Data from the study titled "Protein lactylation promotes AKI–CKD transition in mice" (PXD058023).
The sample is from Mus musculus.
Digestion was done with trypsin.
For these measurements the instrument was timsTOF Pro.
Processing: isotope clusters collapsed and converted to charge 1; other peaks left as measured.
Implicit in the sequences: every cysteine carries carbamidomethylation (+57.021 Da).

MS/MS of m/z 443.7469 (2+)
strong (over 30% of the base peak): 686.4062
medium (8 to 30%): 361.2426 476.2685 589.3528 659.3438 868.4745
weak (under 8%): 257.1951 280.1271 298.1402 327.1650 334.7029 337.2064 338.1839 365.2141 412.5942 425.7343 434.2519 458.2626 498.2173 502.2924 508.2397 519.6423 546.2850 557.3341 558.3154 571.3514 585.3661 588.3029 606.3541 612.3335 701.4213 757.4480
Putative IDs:
1. EAPIDK(+86.04)K (fair, 75%)
2. EAPIDKK(+86.04) (speculative, 10%)
3. anything else (speculative, 15%)
Observed mass: 885.479 Da
Labelled peaks (top candidate): y(5) 686.4062, y(3) 476.2685, y(4) 589.3528, y(2) 361.2426, y(5)-H2O^2+ 334.7029, y(6) 757.4480, y(3)-H2O 458.2626, b(5)-H2O 508.2397, b(3)-H2O 280.1271, b(3) 298.1402